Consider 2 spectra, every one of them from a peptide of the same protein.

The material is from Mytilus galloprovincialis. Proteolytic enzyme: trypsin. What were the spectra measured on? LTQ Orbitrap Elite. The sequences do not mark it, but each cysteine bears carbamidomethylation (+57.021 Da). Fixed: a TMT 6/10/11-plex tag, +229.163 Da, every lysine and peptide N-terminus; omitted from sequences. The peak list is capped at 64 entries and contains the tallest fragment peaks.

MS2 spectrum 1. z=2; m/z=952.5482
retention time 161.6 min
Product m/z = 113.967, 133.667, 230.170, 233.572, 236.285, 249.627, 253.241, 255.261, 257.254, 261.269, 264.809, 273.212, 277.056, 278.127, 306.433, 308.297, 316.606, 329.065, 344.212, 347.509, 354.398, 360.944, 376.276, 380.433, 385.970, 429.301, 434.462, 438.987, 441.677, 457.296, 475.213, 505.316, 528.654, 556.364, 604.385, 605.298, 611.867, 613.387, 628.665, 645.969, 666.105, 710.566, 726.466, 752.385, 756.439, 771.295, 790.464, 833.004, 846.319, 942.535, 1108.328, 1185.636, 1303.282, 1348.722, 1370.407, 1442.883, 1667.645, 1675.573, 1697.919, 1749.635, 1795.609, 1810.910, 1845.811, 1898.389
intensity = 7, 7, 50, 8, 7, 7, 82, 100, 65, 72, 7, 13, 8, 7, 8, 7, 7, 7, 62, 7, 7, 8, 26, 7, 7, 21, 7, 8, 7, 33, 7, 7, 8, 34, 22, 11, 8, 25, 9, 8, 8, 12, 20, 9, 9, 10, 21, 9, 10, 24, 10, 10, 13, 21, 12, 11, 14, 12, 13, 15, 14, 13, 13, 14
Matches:
1) NIVGLTDATWVEK (99%)
What each peak is: 230.170 = cleaved tag, 344.212 = b1, 376.276 = y1, 429.301 = a2, 457.296 = b2, 505.316 = y2, 556.364 = b3, 604.385 = y3, 613.387 = b4, 726.466 = b5, 790.464 = y4, 942.535 = b7, 1348.722 = y10

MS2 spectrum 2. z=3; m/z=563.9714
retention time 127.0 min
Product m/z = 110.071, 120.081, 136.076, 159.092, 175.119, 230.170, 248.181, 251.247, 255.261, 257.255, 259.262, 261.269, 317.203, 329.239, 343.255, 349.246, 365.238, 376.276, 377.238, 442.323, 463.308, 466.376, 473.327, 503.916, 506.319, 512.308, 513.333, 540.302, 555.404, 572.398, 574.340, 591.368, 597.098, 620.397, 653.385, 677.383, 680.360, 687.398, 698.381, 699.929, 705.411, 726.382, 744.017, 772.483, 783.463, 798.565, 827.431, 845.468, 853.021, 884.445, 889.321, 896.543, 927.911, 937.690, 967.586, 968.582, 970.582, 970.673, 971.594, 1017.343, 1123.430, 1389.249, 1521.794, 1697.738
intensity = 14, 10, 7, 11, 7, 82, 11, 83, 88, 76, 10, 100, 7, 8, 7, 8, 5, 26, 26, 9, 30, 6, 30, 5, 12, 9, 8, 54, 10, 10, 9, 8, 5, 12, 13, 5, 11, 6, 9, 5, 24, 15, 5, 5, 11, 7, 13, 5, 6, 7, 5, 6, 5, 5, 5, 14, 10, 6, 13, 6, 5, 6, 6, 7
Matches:
1) FYWTGTGGQSK (99%)
What each peak is: 120.081 = immonium F, 136.076 = immonium Y, 159.092 = immonium W, 230.170 = cleaved tag, 349.246 = a1, 376.276 = y1, 377.238 = b1, 463.308 = y2, 512.308 = a2, 540.302 = b2, 574.340 = y3-NH3, 591.368 = y3, 687.398 = y5-H2O, 698.381 = a3, 705.411 = y5, 726.382 = b3, 827.431 = b4, 845.468 = y7-H2O, 884.445 = b5

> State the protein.
Fibrillin 1 (MGAL_10B036187, A0A8B6GUZ8).

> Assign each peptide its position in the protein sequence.
FYWTGTGGQSK (258-268), NIVGLTDATWVEK (547-559).

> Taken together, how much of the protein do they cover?
24 of 1369 residues covered (2%).